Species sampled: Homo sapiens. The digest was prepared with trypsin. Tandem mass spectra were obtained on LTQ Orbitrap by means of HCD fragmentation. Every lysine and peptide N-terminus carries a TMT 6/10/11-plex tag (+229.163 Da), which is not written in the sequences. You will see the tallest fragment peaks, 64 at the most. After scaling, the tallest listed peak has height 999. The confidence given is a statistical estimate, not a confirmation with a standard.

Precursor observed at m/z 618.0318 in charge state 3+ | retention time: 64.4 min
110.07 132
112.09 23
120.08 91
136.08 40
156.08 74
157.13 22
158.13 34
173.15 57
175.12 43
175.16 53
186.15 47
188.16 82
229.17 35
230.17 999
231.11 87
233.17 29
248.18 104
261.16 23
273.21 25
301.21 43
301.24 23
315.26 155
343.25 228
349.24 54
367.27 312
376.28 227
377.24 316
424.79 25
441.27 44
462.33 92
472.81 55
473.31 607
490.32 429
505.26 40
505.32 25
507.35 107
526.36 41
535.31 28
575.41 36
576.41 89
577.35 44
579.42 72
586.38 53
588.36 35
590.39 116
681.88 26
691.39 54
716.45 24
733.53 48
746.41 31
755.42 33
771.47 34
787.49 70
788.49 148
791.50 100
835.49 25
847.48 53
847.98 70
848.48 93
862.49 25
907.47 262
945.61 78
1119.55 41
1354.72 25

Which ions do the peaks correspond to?
y1	376.28
y2	733.53
y2++	367.27
y3++	424.79
y4	945.61
y4++	473.31
y8++	681.88
y9++	755.42
b1	343.25
b2	490.32
b3	577.35
b4	691.39
b6	907.47
b8	1119.55
y9-H2O++	746.41
a1	315.26
a2	462.33
F immonium	120.08
cleaved tag	230.17

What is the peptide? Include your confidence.
IFSNTDPDKK
P(correct): 99%

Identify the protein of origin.
Endoribonuclease LACTB2 (LACTB2, Q53H82), residues 274 to 283.